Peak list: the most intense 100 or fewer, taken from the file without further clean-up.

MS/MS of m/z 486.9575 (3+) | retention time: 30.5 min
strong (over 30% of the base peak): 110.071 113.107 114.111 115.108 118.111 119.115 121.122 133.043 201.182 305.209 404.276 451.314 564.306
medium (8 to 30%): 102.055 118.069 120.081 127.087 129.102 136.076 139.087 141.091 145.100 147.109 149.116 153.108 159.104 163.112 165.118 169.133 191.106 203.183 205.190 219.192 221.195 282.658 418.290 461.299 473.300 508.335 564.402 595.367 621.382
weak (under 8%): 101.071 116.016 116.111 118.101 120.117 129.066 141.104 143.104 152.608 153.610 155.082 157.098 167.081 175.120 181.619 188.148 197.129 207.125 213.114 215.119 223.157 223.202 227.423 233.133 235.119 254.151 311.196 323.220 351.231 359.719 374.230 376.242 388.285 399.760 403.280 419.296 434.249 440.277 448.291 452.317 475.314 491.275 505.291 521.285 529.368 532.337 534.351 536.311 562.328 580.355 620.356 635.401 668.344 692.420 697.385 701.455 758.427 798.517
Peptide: (itraq8)-VC(cam)PPHLK(itraq8) (0.99)
Calculated mass: 1457.8638 Da
Intensity explained: 55%
Backbone bonds with an ion: 6 of 6
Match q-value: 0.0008
Measured neutral mass: 1457.851 Da
Assignments: reporter ion = 113.107, reporter ion = 118.111, reporter ion = 121.122, reporter ion = 119.115, reporter ion = 115.108, reporter ion = 114.111, b1 = 404.276, y1 = 451.314, imm(C(cam)) = 133.043, imm(H) = 110.071, b2 = 564.306, cleaved tag = 305.209, y2 = 564.402, y3 = 701.455, y1 13C = 452.317, a2 = 536.311, b4 = 758.427, y4 = 798.517, y3^2+ = 351.231, reporter ion = 120.117, y4^2+ = 399.760, y5^2+ = 448.291, reporter ion = 116.111

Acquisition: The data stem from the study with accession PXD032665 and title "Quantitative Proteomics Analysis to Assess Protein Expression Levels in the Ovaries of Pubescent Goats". Organism(s): Capra hircus. Proteolysis was carried out with trypsin. Instrument used: Q Exactive HF.